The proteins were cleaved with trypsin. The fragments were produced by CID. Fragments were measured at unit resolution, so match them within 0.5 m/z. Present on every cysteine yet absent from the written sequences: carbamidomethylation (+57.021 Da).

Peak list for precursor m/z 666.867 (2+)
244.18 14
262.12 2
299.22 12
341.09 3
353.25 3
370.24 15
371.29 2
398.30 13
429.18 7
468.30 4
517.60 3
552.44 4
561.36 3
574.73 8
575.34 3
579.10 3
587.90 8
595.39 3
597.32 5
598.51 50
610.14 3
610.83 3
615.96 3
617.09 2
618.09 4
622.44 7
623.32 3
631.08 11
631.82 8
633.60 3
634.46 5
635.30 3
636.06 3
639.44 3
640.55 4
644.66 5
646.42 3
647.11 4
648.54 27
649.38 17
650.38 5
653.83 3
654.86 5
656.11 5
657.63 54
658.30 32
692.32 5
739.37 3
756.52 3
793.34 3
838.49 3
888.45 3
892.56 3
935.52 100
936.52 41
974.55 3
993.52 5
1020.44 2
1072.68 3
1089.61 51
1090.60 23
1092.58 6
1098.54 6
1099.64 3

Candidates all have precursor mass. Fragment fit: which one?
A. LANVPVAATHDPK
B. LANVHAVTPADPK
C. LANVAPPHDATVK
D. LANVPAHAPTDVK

A = LANVPVAATHDPK.

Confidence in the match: 99%
Fragment matches: 244.18 is y2, 299.22 is b3, 370.24 is a4 or y7++, 398.30 is b4, 468.30 is y9++, 597.32 is y5, 648.54 is b7-NH3, 657.63 is parent-H2O++, 739.37 is y7, 838.49 is y8, 935.52 is y9, 936.52 is y9 M+1, 974.55 is b10, 1089.61 is b11, 1090.60 is b11 M+1